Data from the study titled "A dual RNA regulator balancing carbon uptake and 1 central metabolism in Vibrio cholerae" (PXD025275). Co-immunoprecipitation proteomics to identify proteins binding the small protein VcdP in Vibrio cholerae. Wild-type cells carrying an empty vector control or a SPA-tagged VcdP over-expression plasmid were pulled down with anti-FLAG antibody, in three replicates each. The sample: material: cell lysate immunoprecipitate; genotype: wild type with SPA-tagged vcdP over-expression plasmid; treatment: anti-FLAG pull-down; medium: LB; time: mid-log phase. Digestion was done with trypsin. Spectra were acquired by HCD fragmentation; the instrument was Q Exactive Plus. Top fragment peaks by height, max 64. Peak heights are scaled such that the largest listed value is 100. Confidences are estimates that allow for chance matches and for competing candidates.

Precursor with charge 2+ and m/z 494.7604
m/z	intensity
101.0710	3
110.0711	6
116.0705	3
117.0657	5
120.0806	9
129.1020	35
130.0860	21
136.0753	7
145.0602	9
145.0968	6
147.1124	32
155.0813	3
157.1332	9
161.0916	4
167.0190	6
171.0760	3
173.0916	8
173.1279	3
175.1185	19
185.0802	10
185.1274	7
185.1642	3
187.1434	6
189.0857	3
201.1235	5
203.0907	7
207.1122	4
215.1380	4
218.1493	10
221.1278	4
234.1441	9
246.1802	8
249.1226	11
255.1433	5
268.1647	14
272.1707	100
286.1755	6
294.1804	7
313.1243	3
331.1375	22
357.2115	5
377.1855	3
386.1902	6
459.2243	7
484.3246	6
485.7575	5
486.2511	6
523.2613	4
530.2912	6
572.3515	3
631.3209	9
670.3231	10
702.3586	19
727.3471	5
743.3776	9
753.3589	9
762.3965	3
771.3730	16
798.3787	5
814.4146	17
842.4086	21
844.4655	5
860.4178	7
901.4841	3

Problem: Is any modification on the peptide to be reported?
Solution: No, nothing to report.

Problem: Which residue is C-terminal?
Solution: That is lysine (K).

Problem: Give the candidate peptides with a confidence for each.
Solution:
1. SGSARPNTAK (99%)

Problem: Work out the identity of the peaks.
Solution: {"a_2": 117.0657, "y_1-H2O": 129.1020, "y_1-NH3": 130.0860, "b_2": 145.0602, "y_1": 147.1124, "y_2-NH3": 201.1235, "y_2": 218.1493, "b_8-H2O^2": 377.1855, "b_8^2": 386.1902, "p-H2O^2": 485.7575, "p-NH3^2": 486.2511, "y_5": 530.2912, "b_7": 670.3231, "a_8": 743.3776, "b_8-H2O": 753.3589, "b_8": 771.3730, "a_9": 814.4146, "b_9": 842.4086, "y_8": 844.4655, "y_9": 901.4841}

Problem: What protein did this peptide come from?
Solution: Large ribosomal subunit protein uL11 (rplK, Q9KV34), residues 88 to 97.

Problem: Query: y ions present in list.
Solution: y1, y2, y5, y8 and y9.

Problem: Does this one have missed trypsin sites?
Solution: No site was missed.